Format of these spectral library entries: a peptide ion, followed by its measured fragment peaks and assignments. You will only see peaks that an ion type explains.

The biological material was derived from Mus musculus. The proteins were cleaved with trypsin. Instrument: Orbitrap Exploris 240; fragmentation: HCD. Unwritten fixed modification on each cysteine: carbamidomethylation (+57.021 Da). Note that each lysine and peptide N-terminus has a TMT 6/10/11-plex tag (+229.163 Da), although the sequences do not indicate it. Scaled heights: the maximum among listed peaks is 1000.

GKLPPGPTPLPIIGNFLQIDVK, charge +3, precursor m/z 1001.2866
603.884 1000 b8++
708.952 970 b10++
757.533 902 b3
475.344 733 y2
590.369 477 y3
504.834 437 b6++
376.276 417 y1
211.144 404 LP internal
703.455 396 y4
644.449 385 b2
831.513 379 y5
1262.729 366 y9
183.149 357 LP-CO internal
594.879 347 b8-H2O++
379.270 312 b3++
944.597 312 y6
230.170 309 tag ion
729.538 273 a3
1416.897 240 b10
1008.660 239 b6
1206.769 238 b8
1586.958 238 y12 iso1
1585.953 192 y12
1376.815 163 y10 iso1
1091.665 152 y7
814.020 150 b12++
1375.813 148 y10
427.797 142 b4++
432.224 142 IGNF internal
854.587 116 b4
642.361 99 PIIGNF internal
1389.909 98 a10 iso1
1205.708 98 y8
1178.771 91 a8
1388.901 90 a10
757.980 89 b11++ iso1
616.454 83 a2
324.228 83 LPI internal
450.234 78 PPGPT internal
813.503 76 y5-H2O
120.081 71 F immonium
319.140 70 GNF internal
652.411 66 b9++
308.198 65 LPP internal
553.362 65 b7++
421.281 64 PLPI internal
495.293 62 PIIGN internal
757.481 60 b11++
956.096 58 b15++
700.449 55 b10-H2O++ iso1
699.948 55 b10-H2O++
643.908 50 b9-H2O++ iso1
793.982 48 y12++ iso1
1245.707 47 y9-NH3
285.156 47 IGN internal
381.249 47 PIIG internal
793.480 42 y12++
242.150 40 LQ internal
814.482 39 y5-NH3
643.405 35 b9-H2O++
Match confidence: 99%

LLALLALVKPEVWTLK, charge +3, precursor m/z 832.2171
230.170 1000 tag ion
1101.648 697 y7
527.375 515 b3
640.459 456 b4
376.275 426 y1
343.253 340 b1
753.543 324 b5
824.579 250 b6
697.499 242 b9++
159.092 195 W immonium
776.488 168 y4
810.545 166 b11++
590.407 138 y3
315.260 127 a1
937.664 127 b7
456.339 105 b2
730.458 102 y8++ iso1
729.958 92 y8++
875.553 89 y5
Match confidence: 99%